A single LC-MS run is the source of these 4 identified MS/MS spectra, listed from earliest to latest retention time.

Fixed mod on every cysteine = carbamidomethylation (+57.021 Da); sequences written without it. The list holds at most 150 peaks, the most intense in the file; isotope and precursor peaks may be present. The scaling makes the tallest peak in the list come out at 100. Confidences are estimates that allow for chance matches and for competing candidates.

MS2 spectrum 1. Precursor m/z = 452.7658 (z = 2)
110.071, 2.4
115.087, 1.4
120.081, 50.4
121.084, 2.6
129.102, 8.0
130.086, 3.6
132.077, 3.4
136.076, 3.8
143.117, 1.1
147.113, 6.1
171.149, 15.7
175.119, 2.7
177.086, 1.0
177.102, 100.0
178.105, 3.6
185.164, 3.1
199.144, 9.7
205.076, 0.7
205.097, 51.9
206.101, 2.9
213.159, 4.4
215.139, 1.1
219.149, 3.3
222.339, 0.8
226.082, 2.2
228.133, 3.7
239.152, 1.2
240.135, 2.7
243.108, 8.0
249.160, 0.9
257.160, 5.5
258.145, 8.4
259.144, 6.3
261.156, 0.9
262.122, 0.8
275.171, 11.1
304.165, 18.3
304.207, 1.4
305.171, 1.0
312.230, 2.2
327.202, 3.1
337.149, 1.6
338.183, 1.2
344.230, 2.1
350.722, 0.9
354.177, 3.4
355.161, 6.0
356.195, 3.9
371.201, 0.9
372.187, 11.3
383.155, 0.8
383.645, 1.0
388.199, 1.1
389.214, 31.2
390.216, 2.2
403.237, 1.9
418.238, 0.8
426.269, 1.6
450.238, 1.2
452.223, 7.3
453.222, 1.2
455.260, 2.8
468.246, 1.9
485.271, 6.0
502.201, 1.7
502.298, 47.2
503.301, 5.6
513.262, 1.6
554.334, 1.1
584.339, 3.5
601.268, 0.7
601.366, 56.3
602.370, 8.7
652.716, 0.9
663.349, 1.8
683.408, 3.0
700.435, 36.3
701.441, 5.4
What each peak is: y1 +K = 147.11, y2 +Q = 275.17, y3 +N = 389.21, y4 +I = 502.30, y5 +V = 601.37, y6 +V = 700.44, y6²⁺ = 350.72, b2 +GF = 205.10, b3 +V = 304.17, b4 +V = 403.24, y1-H2O = 129.10, y1-NH3 = 130.09, y2-H2O = 257.16, y2-NH3 = 258.15, y3-H2O = 371.20, y3-NH3 = 372.19, y4-NH3 = 485.27, y5-NH3 = 584.34, y6-NH3 = 683.41, a2 = 177.10, int. VV-CO = 171.15, int. VI-CO = 185.16, int. VV = 199.14, int. VI = 213.16, int. IN = 228.13, int. NQ = 243.11, int. VVI = 312.23, int. VIN = 327.20, int. INQ = 356.20, int. VVIN = 426.27, int. VINQ = 455.26, imm F = 120.08, imm F iso1 = 121.08, a2 iso1 = 178.11, b2 iso1 = 206.10, b3 iso1 = 305.17, y3 iso1 = 390.22, y4 iso1 = 503.30, y5 iso1 = 602.37, y6 iso1 = 701.44
Top candidate: GFVVINQK (99%)

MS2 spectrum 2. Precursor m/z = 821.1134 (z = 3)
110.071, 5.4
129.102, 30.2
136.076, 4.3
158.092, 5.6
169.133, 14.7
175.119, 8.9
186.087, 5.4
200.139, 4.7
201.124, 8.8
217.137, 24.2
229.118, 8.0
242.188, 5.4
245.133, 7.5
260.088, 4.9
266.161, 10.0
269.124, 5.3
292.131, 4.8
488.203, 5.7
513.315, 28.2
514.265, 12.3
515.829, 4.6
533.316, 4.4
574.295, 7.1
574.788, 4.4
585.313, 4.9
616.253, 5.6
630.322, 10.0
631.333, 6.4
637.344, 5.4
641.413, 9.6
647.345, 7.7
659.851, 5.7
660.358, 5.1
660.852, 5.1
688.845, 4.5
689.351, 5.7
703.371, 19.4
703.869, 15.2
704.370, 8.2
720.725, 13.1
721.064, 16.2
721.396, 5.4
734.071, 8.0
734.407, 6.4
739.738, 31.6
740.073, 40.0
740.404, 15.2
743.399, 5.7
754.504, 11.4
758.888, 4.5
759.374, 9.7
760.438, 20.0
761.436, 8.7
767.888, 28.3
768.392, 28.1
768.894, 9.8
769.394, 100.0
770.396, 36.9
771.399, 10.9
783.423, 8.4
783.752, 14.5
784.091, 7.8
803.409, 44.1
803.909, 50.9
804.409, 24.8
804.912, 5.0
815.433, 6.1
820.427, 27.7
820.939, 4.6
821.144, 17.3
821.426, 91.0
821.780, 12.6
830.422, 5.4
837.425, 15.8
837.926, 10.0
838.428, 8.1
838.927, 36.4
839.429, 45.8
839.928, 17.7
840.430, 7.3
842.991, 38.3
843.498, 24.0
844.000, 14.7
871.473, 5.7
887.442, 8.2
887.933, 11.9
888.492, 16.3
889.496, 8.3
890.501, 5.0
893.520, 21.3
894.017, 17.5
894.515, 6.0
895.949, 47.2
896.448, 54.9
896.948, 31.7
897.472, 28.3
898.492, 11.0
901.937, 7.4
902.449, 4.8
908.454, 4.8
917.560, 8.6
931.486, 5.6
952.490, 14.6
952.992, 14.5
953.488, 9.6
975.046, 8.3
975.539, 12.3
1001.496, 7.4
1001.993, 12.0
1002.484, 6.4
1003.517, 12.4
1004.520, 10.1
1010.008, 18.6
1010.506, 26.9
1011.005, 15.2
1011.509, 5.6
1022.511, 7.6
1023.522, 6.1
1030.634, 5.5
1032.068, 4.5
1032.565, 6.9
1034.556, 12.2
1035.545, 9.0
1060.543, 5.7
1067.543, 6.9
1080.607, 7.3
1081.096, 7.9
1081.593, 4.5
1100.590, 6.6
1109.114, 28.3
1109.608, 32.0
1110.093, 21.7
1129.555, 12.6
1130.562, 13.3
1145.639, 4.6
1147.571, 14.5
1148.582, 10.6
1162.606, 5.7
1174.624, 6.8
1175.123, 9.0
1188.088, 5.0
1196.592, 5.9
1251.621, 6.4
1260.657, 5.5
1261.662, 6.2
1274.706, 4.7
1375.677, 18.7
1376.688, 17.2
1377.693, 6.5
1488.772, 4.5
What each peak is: y1 +R = 175.12, y4 +PIQ = 513.32, y5 +K = 641.41, y6 +L = 754.50, y7 +Y = 917.56, y8 +L = 1030.63, y8²⁺ = 515.83, y10 +ED = 1274.71, y14²⁺ = 842.99, y15²⁺ +T = 893.52, y16²⁺ +Y = 975.05, y17²⁺ +N = 1032.07, y18²⁺ +P = 1080.61, y19²⁺ +G = 1109.11, y19³⁺ = 739.74, y20²⁺ +M = 1174.62, y20³⁺ = 783.42, b2 +IM = 245.13, y1-NH3 = 158.09, y19-NH3²⁺ = 1100.59, b11-H2O²⁺ = 585.31, a2 = 217.14, precursor-NH3³⁺ = 815.43, imm Y = 136.08, y19³⁺ iso1 = 740.07, y19³⁺ iso2 = 740.40, y20³⁺ iso1 = 783.75, y20³⁺ iso2 = 784.09, y14²⁺ iso1 = 843.50, y14²⁺ iso2 = 844.00, y15²⁺ iso1 = 894.02, y15²⁺ iso2 = 894.52, y16²⁺ iso1 = 975.54, y17²⁺ iso1 = 1032.57, y19²⁺ iso1 = 1109.61, y20²⁺ iso1 = 1175.12
Top candidate: IMGPNYTPGKKEDLYLKPIQR (99%)
Probable second peptide in the scan: KIYQNIQDGSLDLNAAESGVQHKPSAPQGGR, 4+, precursor 820.42. Ions: b2 = 242.19, b6 = 760.44, y8 = 769.39, b7 = 888.49, b8 = 1003.52, y10 = 1034.56, b9 = 1060.54, b10 = 1147.57, y11 = 1162.61, b11 = 1260.66, b13 = 1488.77

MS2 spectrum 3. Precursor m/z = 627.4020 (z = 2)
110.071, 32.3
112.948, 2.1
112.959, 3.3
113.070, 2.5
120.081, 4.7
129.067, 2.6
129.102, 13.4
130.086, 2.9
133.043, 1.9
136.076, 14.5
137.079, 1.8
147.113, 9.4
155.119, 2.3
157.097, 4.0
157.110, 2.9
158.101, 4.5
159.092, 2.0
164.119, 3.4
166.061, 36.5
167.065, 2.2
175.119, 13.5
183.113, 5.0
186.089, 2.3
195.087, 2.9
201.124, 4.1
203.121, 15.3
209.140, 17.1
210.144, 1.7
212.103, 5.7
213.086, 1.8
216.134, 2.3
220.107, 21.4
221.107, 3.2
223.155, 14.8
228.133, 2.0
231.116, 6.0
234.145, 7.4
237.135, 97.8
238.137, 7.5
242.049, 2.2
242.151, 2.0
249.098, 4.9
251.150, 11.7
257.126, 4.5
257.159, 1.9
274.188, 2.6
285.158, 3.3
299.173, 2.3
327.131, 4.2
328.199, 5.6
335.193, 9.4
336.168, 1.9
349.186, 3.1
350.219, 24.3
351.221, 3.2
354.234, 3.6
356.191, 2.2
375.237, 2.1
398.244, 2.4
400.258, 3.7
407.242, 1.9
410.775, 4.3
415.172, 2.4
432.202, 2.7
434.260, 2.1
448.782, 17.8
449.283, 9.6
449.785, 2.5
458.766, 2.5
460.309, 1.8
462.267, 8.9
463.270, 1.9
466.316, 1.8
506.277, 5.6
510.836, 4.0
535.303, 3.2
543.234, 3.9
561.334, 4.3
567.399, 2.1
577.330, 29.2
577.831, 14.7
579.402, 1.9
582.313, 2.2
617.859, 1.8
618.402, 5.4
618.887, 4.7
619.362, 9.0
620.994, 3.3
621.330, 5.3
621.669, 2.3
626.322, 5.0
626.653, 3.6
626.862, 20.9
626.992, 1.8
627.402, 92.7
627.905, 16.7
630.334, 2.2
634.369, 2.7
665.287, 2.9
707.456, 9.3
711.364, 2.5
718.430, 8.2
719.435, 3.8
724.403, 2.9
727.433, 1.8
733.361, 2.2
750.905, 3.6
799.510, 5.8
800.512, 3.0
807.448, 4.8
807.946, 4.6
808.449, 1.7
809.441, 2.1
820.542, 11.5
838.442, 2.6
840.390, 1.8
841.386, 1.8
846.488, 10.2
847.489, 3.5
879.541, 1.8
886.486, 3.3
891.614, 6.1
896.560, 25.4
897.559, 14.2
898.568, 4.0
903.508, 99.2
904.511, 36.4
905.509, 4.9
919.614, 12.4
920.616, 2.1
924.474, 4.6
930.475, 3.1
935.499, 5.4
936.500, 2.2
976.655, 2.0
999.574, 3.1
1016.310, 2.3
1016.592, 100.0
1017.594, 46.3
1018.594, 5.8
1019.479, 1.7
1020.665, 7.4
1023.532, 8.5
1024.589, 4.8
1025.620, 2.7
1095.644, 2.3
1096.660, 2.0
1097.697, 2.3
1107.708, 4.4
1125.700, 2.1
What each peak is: y1 +K = 147.11, y2 +S = 234.15, y3 +T = 335.19, y4 +V = 434.26, y10 = 1097.70, b4 = 466.32, b5 +L = 579.40, b6 +Q = 707.46, b6²⁺ = 354.23, b7 +L = 820.54, b7²⁺ = 410.78, b8 +V = 919.61, b8²⁺ = 460.31, b9 +T = 1020.67, b9²⁺ = 510.84, b10 +S = 1107.71, y1-H2O = 129.10, y1-NH3 = 130.09, y2-H2O = 216.13, b2-NH3 = 237.14, b3-NH3 = 350.22, a8 = 891.61, precursor-H2O²⁺ = 618.40, precursor-NH3²⁺ = 618.89, precursor²⁺ = 627.40, b2-NH3 iso1 = 238.14, b3-NH3 iso1 = 351.22, precursor²⁺ iso1 = 627.91, b8 iso1 = 920.62
Top candidate: RPLVLQLVTSK (99%)
Probable second peptide in the scan: GVAGAPPTVTLLR, 2+, precursor 626.37. Ions: b2 = 157.10, y1 = 175.12, b3 = 228.13, b4 = 285.16, b5 = 356.19, y7 = 799.51, y8 = 896.56

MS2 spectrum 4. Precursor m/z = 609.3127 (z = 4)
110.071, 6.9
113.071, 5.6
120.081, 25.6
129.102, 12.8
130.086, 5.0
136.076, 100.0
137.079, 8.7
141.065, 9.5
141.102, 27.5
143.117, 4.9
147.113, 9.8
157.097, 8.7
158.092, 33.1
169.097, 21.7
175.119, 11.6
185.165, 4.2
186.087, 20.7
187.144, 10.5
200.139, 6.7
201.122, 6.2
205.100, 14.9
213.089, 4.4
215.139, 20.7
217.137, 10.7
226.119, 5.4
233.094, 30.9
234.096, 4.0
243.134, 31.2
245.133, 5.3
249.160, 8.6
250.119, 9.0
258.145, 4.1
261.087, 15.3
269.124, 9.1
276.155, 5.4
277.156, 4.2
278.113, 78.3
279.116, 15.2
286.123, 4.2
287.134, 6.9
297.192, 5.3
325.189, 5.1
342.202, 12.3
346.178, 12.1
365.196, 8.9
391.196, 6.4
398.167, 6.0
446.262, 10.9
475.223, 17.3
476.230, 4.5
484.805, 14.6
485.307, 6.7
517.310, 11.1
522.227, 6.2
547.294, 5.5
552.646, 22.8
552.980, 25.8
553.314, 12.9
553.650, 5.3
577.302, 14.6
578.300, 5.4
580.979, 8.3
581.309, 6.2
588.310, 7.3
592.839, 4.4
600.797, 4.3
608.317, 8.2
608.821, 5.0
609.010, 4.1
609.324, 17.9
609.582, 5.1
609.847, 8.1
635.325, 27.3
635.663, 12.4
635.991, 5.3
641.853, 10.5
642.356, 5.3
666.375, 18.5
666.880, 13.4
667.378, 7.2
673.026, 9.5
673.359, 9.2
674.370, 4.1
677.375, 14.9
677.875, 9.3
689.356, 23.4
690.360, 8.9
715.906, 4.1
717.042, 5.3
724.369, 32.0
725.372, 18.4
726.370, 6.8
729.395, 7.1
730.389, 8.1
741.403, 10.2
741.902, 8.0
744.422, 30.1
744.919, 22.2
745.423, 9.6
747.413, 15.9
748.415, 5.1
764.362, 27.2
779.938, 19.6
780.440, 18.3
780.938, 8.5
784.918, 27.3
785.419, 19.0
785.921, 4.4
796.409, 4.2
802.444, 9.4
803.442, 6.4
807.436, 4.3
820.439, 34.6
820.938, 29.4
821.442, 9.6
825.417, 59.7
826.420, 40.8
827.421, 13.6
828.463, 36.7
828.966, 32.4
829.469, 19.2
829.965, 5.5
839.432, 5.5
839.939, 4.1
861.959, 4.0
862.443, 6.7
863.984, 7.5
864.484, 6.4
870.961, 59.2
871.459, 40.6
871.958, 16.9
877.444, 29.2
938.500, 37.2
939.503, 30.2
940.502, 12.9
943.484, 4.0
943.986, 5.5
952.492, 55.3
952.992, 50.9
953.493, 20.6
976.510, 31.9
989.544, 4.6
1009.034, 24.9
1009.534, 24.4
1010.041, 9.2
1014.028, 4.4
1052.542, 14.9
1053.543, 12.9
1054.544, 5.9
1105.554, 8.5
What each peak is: y1 +R = 175.12, y5 = 517.31, y7 +PD = 729.40, y7²⁺ = 365.20, y11²⁺ = 641.85, y12²⁺ +A = 677.38, y13²⁺ +Q = 741.40, y14²⁺ +S = 784.92, y15²⁺ +A = 820.44, y15³⁺ = 547.29, y16²⁺ +T = 870.96, y16³⁺ = 580.98, y17²⁺ +Y = 952.49, y17³⁺ = 635.33, y18²⁺ +L = 1009.03, y18³⁺ = 673.03, b2 +NA = 186.09, b3 +T = 287.13, y16-H2O²⁺ = 861.96, y16-NH3²⁺ = 862.44, y17-H2O²⁺ = 943.48, y17-NH3²⁺ = 943.99, b3-H2O = 269.12, a2 = 158.09, int. TML = 346.18, imm H = 110.07, imm F = 120.08, imm Y = 136.08, imm Y iso1 = 137.08, y16³⁺ iso1 = 581.31, y17³⁺ iso1 = 635.66, y11²⁺ iso1 = 642.36, y18³⁺ iso1 = 673.36, y12²⁺ iso1 = 677.88, y13²⁺ iso1 = 741.90, y14²⁺ iso1 = 785.42, y14²⁺ iso2 = 785.92, y15²⁺ iso1 = 820.94, y15²⁺ iso2 = 821.44, y16²⁺ iso1 = 871.46, y16²⁺ iso2 = 871.96, y17²⁺ iso1 = 952.99, y17²⁺ iso2 = 953.49, y18²⁺ iso1 = 1009.53, y18²⁺ iso2 = 1010.04
Top candidate: NATMLYTASQAFLRHPDVAATR (99%)

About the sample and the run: Species listed for the study: Homo sapiens and Mus musculus. Sample conditions: strain: C57BL/6; material: cerebellum; genotype: Sacs knockout; extract: whole tissue lysate (8 M urea); method: Orbitrap Exploris 480. Cleavage enzyme: trypsin. The experiment used HCD for fragmentation.